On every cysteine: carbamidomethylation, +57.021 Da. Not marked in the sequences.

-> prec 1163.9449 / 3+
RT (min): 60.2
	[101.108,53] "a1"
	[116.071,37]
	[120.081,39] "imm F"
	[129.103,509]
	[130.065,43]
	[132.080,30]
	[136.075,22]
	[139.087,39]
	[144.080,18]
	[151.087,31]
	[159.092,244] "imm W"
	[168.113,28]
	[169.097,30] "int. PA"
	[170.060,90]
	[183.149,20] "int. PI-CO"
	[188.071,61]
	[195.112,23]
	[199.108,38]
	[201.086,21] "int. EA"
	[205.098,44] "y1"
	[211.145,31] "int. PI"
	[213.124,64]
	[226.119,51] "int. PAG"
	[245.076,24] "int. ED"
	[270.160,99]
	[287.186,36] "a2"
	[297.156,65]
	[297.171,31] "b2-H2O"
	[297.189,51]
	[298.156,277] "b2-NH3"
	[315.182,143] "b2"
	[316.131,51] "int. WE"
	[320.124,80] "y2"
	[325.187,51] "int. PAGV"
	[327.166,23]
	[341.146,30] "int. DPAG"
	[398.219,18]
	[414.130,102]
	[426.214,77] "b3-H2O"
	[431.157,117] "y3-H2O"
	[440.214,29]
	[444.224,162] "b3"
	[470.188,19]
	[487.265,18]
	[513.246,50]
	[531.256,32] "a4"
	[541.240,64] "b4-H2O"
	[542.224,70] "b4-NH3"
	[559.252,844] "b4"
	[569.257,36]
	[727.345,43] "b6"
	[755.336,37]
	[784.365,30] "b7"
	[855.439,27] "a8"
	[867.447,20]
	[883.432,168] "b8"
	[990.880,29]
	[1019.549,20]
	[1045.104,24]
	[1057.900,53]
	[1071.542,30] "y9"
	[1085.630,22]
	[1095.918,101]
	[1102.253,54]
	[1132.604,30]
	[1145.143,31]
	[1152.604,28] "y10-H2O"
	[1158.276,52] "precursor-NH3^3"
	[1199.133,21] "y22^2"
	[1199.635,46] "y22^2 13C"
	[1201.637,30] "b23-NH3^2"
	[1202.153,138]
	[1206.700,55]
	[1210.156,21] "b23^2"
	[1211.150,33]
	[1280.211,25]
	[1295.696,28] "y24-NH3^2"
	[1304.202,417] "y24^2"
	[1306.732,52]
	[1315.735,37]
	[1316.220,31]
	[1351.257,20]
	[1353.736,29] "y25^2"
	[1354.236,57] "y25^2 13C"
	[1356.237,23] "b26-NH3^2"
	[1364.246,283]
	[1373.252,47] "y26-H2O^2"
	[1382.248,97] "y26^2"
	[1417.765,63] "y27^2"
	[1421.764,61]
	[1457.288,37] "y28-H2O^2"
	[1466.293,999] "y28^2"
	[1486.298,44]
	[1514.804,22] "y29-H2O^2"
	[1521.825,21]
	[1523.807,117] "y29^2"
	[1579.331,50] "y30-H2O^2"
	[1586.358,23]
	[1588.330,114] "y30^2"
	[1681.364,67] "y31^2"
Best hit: KWEDPAGVPISGIIFGGRRPEGVPLVIEAEDW
Conf.: 90%
Close rivals: none found
Modifications: none
Theoretical neutral mass: 3488.8092 Da
Matched intensity: 65%
Bonds covered: 12 of 31
Precursor neutral mass: 3488.813 Da

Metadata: The sample was obtained from Macrostomum lignano. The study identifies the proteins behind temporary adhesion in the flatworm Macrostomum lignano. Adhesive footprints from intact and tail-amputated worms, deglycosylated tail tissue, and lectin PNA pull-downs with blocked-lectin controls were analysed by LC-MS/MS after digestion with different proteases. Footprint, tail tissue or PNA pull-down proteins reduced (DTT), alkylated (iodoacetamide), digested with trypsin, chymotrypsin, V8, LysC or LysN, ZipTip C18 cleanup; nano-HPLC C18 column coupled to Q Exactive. Experimental condition: strain: DV1; material: tail tissue; extract: deglycosylated. Digestion protease: Lys-N. The mass spectrometer used was Q Exactive, with HCD as the fragmentation method.